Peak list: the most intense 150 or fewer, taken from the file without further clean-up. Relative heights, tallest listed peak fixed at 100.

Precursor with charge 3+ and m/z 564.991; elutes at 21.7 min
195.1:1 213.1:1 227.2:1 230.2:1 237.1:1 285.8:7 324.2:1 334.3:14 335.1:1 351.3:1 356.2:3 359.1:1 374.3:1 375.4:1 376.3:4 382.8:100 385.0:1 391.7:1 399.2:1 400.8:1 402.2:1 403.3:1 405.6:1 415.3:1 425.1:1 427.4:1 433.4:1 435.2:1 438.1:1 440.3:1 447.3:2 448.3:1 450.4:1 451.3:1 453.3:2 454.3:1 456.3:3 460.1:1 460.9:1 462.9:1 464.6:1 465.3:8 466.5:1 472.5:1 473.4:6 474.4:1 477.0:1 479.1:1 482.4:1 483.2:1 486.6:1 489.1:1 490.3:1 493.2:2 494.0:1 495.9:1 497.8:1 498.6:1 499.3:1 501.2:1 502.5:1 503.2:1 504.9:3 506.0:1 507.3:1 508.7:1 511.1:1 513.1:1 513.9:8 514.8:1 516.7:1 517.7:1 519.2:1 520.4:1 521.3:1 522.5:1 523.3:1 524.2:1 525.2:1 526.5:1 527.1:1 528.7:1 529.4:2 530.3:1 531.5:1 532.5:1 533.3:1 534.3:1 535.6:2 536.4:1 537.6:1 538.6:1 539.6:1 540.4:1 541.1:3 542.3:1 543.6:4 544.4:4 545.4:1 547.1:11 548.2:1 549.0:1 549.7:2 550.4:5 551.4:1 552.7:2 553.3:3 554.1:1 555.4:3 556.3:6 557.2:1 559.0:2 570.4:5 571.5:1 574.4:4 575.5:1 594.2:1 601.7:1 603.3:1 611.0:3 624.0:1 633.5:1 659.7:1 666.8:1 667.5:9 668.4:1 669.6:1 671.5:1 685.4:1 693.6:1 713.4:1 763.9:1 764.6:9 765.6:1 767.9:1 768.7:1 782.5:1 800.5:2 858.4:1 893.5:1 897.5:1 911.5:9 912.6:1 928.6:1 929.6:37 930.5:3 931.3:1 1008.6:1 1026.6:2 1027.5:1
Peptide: [TMT6plex]-ESGLLAEQYPK[TMT6plex]
Probability: 65%
Runners-up: none
Neutral mass: 1691.951 Da
Fragment assignments: 382.8 y4^2; 929.6 b7; 911.5 b7-H2O; 764.6 y4; 465.3 b7^2; 473.4 y2; 376.3 y1; 930.5 b7 M+1; 611.0 b9^2; 356.2 b5-H2O^2; 447.3 y5^2; 765.6 y4 M+1; 912.6 b7-H2O M+1; 474.4 y2 M+1

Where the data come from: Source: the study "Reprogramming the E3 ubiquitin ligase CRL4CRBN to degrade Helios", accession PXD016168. Source organism: Homo sapiens. The study develops small-molecule molecular glues that reprogram the CRL4-CRBN E3 ligase to degrade the Treg transcription factor Helios. Global proteomics in Jurkat cells treated with DMSO (triplicate) or 1 µM of compound ALV1 or ALV2 for 4 hours assesses degradation selectivity, with all conditions multiplexed in one TMT 11-plex pool analysed as 24 fractions. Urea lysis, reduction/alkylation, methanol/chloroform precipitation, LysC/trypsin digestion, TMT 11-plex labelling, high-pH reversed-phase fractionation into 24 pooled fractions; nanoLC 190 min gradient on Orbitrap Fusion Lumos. Sample conditions: run type: fraction series; strain: Jurkat; material: cells; health: T-cell acute lymphoblastic leukemia cell line; time: 4 hours; tmt channels: vehicle (DMSO) x3, ALV1 1 µM, ALV2 1 µM; fraction: 16. Enzyme: trypsin. Instrument: Orbitrap Fusion Lumos; fragmentation: CID. MS2 resolution: low (0.5 m/z tolerance).